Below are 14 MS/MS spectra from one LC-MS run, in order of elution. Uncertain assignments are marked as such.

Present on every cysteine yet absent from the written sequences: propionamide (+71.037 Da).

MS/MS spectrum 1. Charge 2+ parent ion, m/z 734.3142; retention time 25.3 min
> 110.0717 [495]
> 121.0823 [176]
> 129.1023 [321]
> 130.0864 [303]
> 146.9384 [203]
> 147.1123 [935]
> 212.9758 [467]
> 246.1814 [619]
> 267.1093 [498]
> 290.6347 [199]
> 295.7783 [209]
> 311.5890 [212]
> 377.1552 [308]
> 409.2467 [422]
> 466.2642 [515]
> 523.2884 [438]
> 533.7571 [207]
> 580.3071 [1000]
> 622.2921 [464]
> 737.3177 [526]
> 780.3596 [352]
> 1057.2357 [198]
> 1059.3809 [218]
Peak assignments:
y1	147.1123
y2	246.1814
y3	409.2467
y4	523.2884
b9	1059.3809
y1-H2O	129.1023
y1-NH3	130.0864
H immonium	110.0717
Interpretation: CQTDSSHDNYVK - likely

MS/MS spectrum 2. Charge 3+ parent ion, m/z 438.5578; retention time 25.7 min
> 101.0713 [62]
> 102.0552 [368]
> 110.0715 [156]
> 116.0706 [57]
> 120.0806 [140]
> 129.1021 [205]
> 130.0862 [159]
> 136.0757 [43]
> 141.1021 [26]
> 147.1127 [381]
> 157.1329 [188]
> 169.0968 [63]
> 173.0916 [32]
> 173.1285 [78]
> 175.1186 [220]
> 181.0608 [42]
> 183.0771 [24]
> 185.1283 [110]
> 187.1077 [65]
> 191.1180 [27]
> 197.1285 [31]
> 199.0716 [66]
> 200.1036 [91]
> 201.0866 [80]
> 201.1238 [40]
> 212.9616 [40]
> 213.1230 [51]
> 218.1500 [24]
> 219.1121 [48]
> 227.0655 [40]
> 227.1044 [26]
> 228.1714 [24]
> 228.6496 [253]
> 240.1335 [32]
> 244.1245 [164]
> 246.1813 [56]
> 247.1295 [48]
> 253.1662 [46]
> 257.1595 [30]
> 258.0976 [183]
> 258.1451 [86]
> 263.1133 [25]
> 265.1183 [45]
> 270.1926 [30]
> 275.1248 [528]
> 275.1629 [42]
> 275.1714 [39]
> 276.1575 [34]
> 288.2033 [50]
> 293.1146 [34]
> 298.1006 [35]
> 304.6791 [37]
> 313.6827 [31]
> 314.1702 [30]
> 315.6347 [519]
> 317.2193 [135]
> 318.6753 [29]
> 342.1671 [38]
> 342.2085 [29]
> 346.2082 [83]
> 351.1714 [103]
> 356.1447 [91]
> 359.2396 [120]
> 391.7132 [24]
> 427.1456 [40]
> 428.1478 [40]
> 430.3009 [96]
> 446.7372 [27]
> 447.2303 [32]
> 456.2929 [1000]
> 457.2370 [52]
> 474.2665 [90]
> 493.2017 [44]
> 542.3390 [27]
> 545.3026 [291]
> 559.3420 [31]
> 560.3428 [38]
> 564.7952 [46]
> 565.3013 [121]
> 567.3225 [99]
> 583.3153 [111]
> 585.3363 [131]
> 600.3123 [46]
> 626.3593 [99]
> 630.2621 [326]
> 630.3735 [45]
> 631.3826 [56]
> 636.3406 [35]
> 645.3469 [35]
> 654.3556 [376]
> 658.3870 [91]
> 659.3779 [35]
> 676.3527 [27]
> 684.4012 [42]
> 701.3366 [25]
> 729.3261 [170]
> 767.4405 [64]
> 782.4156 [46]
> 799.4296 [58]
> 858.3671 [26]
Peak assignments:
y1	175.1186
y2	288.2033
y3	359.2396
y4	456.2929
y4^2	228.6496
y5	585.3363
y6	684.4012
y7	799.4296
b2	275.1248
b5	630.2621
b5^2	315.6347
b6	729.3261
b7	858.3671
y2-H2O	270.1926
y5-H2O	567.3225
a2	247.1295
a6	701.3366
PE[+14.0157]D internal	356.1447
HPE[+14.0157]D internal	493.2017
E immonium	102.0552
H immonium	110.0715
Interpretation: HHPE[+14.0157]DVEPALR - very likely
Mods: methylation on E4
Chemical formula: C57H88N18O18
Theoretical neutral mass: 1312.6524 Da

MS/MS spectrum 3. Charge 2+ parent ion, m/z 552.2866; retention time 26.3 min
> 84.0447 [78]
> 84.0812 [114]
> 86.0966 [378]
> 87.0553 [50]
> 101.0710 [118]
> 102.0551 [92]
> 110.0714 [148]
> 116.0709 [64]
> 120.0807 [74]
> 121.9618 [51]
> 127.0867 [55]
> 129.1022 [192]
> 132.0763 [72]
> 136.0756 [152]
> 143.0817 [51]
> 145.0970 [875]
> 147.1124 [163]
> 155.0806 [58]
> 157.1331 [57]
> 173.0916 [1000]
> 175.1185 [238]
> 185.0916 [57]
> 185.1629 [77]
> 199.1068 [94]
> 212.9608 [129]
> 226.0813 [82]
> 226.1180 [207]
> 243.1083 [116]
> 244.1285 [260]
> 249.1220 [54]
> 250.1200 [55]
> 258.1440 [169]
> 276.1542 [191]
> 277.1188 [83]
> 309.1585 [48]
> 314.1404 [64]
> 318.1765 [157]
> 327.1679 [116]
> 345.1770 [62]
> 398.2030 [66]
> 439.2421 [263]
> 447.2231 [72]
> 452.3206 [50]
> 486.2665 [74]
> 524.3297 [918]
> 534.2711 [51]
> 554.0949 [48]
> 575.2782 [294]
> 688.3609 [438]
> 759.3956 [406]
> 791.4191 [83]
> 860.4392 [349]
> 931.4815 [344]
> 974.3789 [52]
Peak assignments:
y1	175.1185
y2	318.1765
y3	447.2231
y4	575.2782
y5	688.3609
y6	759.3956
y7	860.4392
y8	931.4815
b2	173.0916
b3	244.1285
b4	345.1770
b2-H2O	155.0806
b3-H2O	226.1180
b4-H2O	327.1679
b5-H2O	398.2030
a2	145.0970
AA internal	143.0817
E-H2O immonium	84.0447
L/I immonium	86.0966
Q immonium	101.0710
E immonium	102.0551
Interpretation: TAATALQEE[+14.0157]R - very likely; TAATALQE[+14.0157]ER - long shot
Localization is not certain.
Mods: methylation on E9
Chemical formula: C45H78N14O18
Theoretical neutral mass: 1102.5619 Da

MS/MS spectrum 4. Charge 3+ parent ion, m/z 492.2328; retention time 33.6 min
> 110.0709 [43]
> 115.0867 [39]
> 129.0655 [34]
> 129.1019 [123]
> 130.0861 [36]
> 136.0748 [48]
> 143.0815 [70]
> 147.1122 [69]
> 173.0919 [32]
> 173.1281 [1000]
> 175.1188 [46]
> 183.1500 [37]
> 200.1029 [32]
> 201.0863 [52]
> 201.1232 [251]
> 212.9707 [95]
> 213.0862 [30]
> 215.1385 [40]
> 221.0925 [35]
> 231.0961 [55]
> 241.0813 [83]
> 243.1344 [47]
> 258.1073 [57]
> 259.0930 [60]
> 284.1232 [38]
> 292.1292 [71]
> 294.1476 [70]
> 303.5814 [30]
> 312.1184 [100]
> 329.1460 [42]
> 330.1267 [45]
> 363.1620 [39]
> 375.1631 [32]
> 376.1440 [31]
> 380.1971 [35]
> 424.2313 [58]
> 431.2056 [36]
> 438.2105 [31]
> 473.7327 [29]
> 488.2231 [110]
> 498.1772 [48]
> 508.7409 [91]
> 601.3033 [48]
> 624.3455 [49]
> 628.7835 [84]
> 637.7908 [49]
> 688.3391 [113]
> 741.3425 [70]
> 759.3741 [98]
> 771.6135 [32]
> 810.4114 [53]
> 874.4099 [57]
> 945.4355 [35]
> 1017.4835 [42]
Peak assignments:
y1	147.1122
y2	294.1476
y3	431.2056
y4	488.2231
y5	601.3033
y6	688.3391
y7	759.3741
y7^2	380.1971
y8	874.4099
y9	945.4355
y10^2	508.7409
y12^2	637.7908
b2	201.1232
y1-H2O	129.1019
y1-NH3	130.0861
y4-CH4SO	424.2313
y6-CH4SO	624.3455
y8-CH4SO	810.4114
y12-H2O^2	628.7835
a2	173.1281
AA-CO internal	115.0867
AA internal	143.0815
EA-CO internal	173.0919
EA internal	201.0863
LE-CO internal	215.1385
EE-CO internal	231.0961
EE-H2O internal	241.0813
LE internal	243.1344
AAN[+0.9840] internal	258.1073
EE internal	259.0930
EEA-H2O internal	312.1184
AAN[+0.9840]A internal	329.1460
EEA internal	330.1267
H immonium	110.0709
Interpretation: SLEEAAN[+0.9840]ASLGHM[+15.9949]K - near certain
Mods: deamidation on N7 and oxidation on M13
Chemical formula: C60H99N17O24S
Theoretical neutral mass: 1473.6770 Da

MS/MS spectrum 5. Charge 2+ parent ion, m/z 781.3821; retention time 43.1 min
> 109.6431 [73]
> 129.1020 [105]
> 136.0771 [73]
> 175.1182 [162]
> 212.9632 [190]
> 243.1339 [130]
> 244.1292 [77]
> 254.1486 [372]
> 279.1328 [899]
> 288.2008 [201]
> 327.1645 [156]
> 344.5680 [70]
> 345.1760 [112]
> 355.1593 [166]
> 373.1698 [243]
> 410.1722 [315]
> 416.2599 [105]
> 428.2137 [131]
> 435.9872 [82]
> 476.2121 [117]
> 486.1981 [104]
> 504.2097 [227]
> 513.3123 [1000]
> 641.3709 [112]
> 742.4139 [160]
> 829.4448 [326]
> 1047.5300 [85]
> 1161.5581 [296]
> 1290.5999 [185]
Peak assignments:
y1	175.1182
y2	288.2008
y4	416.2599
y5	513.3123
y6	641.3709
y7	742.4139
y8	829.4448
y10	1161.5581
y11	1290.5999
b3-H2O	254.1486
LE internal	243.1339
TQP internal	327.1645
Interpretation: ASLENW[+31.9898]STQPGAIR - very likely
Mods: dioxidation on W6
Chemical formula: C66H104N20O24
Theoretical neutral mass: 1560.7532 Da

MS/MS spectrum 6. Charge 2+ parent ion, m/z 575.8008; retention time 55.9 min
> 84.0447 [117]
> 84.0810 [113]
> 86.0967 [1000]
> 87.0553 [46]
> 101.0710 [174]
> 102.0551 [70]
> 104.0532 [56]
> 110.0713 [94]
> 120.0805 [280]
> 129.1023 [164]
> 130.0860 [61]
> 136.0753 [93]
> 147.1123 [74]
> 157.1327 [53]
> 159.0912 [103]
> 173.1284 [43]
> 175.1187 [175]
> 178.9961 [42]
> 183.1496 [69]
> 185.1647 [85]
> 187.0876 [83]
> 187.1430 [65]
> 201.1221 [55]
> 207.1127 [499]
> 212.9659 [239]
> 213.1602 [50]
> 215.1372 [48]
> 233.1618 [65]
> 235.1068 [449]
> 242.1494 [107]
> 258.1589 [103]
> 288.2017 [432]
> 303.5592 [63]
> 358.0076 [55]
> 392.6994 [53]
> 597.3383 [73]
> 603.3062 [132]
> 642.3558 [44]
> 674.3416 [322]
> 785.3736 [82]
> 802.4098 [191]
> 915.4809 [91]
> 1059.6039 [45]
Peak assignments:
y1	175.1187
y2	288.2017
y5	603.3062
y6	674.3416
y7	802.4098
y8	915.4809
b2	235.1068
y7-NH3	785.3736
y7-H2O^2	392.6994
a2	207.1127
LQ internal	242.1494
E-H2O immonium	84.0447
L/I immonium	86.0967
Q immonium	101.0710
E immonium	102.0551
F immonium	120.0805
Interpretation: SFLQAAEDLR picked at isotope +1 - near certain
Mods: none
Chemical formula: C50H80N14O17
Theoretical neutral mass: 1148.5826 Da

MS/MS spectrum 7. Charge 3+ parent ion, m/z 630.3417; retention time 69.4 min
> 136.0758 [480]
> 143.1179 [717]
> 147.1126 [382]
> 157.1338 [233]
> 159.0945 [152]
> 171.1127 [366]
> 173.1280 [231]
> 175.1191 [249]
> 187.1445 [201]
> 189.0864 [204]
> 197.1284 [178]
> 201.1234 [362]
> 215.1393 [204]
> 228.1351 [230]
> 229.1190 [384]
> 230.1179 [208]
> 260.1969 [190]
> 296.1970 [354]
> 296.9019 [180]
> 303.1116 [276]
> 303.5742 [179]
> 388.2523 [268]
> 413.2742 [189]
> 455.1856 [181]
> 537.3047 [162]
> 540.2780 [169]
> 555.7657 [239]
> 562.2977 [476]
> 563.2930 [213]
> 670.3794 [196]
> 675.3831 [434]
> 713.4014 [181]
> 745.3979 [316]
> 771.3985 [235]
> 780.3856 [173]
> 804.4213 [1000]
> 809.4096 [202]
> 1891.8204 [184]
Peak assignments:
y1	147.1126
y2	260.1969
y4	388.2523
y5	562.2977
y6	675.3831
y7	804.4213
b2	215.1393
b4	413.2742
b6	670.3794
b2-H2O	197.1284
b3-H2O	296.1970
a2	187.1445
CGA internal	303.1116
Interpretation: ITVVQEVDTVEICGALK picked at isotope +1 - near certain
Mods: only the fixed ones
Chemical formula: C82H142N20O28S
Theoretical neutral mass: 1887.0023 Da

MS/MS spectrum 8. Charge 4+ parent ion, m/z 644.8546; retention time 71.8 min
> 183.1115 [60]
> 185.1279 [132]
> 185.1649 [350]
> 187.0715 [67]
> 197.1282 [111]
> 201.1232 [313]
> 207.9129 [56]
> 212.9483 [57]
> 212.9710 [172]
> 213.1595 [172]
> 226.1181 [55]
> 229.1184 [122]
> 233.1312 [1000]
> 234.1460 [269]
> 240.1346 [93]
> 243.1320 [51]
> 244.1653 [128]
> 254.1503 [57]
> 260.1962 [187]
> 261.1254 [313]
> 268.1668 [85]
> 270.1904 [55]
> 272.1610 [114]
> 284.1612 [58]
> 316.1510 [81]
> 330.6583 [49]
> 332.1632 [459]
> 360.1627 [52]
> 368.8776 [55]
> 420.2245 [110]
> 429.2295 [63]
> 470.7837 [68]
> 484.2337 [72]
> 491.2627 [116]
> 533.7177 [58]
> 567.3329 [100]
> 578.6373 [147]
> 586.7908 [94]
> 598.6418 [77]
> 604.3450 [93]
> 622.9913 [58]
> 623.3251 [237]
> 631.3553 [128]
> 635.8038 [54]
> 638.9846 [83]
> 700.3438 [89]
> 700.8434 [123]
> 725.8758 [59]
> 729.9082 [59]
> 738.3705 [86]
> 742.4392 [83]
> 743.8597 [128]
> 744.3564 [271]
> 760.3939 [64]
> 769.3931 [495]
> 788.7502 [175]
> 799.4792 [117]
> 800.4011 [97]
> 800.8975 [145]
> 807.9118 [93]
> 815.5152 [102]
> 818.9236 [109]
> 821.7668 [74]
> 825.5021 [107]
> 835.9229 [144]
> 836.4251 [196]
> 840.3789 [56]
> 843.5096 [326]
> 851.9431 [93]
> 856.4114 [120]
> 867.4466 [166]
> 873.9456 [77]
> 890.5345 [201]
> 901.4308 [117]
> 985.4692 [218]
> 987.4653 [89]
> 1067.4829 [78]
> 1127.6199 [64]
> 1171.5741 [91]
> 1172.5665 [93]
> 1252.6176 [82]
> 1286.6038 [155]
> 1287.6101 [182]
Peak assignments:
y2	260.1962
y8	890.5345
y10^2	567.3329
y13^2	725.8758
y14^2	769.3931
y15^2	818.9236
y16^2	867.4466
y16^3	578.6373
y21^3	788.7502
y22^3	821.7668
b2	213.1595
b7	843.5096
b8^2	470.7837
y14-H2O^2	760.3939
b7-H2O	825.5021
a2	185.1649
a7	815.5152
PVS internal	284.1612
Interpretation: LVIRPYTPVSSDDDKGFVDLVIK - very likely
Mods: none
Chemical formula: C118H190N28O36
Theoretical neutral mass: 2575.3898 Da

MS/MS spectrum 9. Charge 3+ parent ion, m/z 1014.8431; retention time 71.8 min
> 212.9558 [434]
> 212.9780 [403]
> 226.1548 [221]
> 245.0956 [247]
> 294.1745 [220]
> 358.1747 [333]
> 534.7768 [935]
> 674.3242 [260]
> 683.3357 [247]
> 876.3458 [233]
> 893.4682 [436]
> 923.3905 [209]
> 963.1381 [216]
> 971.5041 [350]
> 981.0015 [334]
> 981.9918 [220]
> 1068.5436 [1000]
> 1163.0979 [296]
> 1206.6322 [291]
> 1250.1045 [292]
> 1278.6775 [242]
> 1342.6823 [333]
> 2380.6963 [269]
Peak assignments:
y5	674.3242
y8	971.5041
y9	1068.5436
y9^2	534.7768
y11	1278.6775
y18^2	981.0015
y24^2	1342.6823
b2	245.0956
b3	358.1747
PK internal	226.1548
Interpretation: M[+15.9949]PLWSSYTVPKPGDTSPLPPTVPDCLR picked at isotope +1 - very likely
Mods: oxidation on M1
Chemical formula: C137H213N33O41S2
Theoretical neutral mass: 3040.5038 Da

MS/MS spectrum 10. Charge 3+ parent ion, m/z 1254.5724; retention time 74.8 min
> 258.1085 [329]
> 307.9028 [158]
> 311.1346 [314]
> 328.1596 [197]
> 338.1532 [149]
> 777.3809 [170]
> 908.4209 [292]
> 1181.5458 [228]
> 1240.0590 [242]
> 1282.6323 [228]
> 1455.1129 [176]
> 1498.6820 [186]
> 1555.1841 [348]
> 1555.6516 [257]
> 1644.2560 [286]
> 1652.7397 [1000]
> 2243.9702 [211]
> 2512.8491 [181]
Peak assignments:
y8	777.3809
y9	908.4209
y12	1181.5458
y15	1498.6820
y22	2243.9702
y32^2	1652.7397
b2	258.1085
b23^2	1240.0590
y32-NH3^2	1644.2560
b3-H2O	311.1346
b30-H2O^2	1555.6516
QAQ internal	328.1596
Interpretation: EQAQPVSLDDEAPHGPESDLFSETSSVMSGSNLSGR picked at isotope +1 - toss-up

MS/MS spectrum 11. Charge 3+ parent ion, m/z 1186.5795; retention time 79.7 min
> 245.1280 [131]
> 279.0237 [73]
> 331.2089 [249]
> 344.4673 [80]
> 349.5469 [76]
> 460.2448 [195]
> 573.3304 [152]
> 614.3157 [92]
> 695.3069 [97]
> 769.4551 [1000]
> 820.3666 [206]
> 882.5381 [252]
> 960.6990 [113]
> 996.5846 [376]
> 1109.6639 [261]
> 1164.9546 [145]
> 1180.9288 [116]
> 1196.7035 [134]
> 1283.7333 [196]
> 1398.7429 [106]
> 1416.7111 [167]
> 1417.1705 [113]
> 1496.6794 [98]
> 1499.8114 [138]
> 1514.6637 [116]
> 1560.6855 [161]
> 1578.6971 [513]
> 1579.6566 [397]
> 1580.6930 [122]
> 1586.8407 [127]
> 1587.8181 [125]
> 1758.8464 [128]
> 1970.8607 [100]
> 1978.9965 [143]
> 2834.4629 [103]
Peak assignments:
y3	331.2089
y4	460.2448
y5	573.3304
y7	769.4551
y8	882.5381
y9	996.5846
y10	1109.6639
y11	1196.7035
y12	1283.7333
y13	1398.7429
y14	1499.8114
y15	1586.8407
b7	820.3666
b15	1578.6971
b15-H2O	1560.6855
PF internal	245.1280
PFFSTD internal	695.3069
Interpretation: ASTIM[+15.9949]YHPEGESSTAPFFSTDSSLNLPVLEVGR picked at isotope +2 - very likely
Mods: oxidation on M5
Chemical formula: C156H239N39O54S
Theoretical neutral mass: 3554.6875 Da

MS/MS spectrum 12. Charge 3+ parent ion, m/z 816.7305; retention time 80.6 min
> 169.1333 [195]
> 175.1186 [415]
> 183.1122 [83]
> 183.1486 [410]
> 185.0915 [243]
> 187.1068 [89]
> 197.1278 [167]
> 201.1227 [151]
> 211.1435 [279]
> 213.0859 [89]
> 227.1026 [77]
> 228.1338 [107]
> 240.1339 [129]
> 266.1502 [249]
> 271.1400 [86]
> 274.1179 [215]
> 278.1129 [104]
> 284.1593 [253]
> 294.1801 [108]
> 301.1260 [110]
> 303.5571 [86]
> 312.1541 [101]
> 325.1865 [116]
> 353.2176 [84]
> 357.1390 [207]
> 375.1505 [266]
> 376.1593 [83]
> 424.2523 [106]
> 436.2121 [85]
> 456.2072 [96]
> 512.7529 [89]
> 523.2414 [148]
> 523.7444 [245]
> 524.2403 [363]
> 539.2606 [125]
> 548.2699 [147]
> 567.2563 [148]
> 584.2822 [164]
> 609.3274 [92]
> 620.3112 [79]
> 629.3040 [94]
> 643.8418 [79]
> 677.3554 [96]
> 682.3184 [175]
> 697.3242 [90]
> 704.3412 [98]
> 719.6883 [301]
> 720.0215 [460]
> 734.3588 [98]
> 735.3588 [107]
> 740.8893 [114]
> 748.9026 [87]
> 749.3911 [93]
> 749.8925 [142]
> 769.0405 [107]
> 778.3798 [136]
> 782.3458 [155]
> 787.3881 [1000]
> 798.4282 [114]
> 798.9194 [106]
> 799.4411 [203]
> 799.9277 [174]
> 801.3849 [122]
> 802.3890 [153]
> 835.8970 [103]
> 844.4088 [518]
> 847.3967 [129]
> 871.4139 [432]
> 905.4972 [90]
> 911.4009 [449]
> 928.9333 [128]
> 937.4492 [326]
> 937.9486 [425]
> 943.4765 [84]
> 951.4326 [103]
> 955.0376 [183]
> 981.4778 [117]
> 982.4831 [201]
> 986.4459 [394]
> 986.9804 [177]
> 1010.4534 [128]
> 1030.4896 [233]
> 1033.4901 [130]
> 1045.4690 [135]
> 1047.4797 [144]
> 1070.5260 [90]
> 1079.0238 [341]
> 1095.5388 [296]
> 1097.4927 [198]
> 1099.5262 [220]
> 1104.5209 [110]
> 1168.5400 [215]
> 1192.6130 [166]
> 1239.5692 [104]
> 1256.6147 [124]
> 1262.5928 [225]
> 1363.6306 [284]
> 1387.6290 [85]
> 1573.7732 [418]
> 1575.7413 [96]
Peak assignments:
y1	175.1186
y4	620.3112
y5	734.3588
y6	871.4139
y6^2	436.2121
y7	986.4459
y8	1099.5262
y9	1262.5928
y10	1363.6306
y10^2	682.3184
y12	1573.7732
y12^2	787.3881
y13^2	844.4088
y14^2	937.4492
y15^2	986.9804
y16^2	1030.4896
y17^2	1079.0238
y17^3	719.6883
y2-NH3	376.1593
y12-H2O^2	778.3798
y13-NH3^2	835.8970
y14-NH3^2	928.9333
y17-NH3^2	1070.5260
b3-H2O	274.1179
PSV-H2O internal	266.1502
PSV internal	284.1593
NPI internal	325.1865
PSVWN internal	584.2822
y17^3 13C	720.0215
y14^2 13C	937.9486
Interpretation: GSFPSVWNPITYLDHNNLW[+31.9898]R - very likely
Mods: dioxidation on W19
Chemical formula: C113H158N30O32
Theoretical neutral mass: 2447.1658 Da

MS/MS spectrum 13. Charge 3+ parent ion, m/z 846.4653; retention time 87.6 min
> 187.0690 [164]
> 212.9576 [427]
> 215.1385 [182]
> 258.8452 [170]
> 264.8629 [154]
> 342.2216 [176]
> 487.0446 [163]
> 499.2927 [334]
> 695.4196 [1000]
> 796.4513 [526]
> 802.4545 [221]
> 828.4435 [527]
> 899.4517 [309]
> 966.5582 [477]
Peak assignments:
y4	499.2927
y6	695.4196
y9	966.5582
b2	187.0690
IT internal	215.1385
Interpretation: GEDEAELALSLLSQLGITPVPLNR picked at isotope +2 - toss-up

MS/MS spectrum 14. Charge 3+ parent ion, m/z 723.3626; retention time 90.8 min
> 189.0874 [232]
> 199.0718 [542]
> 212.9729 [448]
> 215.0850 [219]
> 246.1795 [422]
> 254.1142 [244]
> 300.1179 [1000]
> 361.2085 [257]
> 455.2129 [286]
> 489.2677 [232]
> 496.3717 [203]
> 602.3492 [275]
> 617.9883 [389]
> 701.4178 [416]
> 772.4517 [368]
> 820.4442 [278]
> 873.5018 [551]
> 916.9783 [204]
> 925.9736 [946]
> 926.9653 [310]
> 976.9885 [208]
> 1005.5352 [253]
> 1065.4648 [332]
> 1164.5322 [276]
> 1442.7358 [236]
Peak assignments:
y2	246.1795
y3	361.2085
y4	489.2677
y5	602.3492
y6	701.4178
y7	772.4517
y8	873.5018
y17^2	925.9736
b10	1065.4648
b11	1164.5322
y17-H2O^2	916.9783
b2-H2O	199.0718
b3-H2O	300.1179
a2	189.0874
Interpretation: DTTPDELLSAVMTAVLQDVK, carrying a sodium ion in place of a proton (+21.982 Da) at an undetermined site - very likely

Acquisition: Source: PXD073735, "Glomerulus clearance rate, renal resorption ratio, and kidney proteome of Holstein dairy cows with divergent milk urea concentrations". This one is from Bos taurus. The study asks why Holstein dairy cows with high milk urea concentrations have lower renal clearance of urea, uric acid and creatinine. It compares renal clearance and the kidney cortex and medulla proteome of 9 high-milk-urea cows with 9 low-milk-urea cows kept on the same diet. Conditions of this sample: strain: German Holstein; material: kidney cortex and medulla; medium: total mixed ration, 15% crude protein. The peptides come from proteins digested with trypsin. Instrument used: Q Exactive HF.